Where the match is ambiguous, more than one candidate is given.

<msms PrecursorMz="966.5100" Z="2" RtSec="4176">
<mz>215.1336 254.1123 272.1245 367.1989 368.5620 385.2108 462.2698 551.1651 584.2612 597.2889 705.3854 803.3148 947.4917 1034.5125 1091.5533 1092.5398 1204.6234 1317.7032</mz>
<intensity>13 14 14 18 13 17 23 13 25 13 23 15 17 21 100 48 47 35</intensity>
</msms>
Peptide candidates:
1) ETPSSILLGSNQGSVSK(+72.02)R (confidence 40%)
Annotation: 254.1123: int PSS-H2O | 272.1245: int PSS | 462.2698: y3+ | 597.2889: b6-H2O+ | 705.3854: y6+ | 947.4917: y8+ | 1034.5125: y9+ | 1091.5533: y10+ | 1204.6234: y11+ | 1317.7032: y12+

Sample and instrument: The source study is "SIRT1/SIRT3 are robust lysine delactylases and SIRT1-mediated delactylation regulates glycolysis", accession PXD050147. Species: Homo sapiens. The sample: strain: HepG2; material: cells; health: hepatoblastoma; genotype: SIRT1 knockout; extract: lysine lactylation peptide enrichment (pan anti-Kla). The proteins were cleaved with trypsin. Fragment spectra were generated by HCD and measured on Q Exactive HF.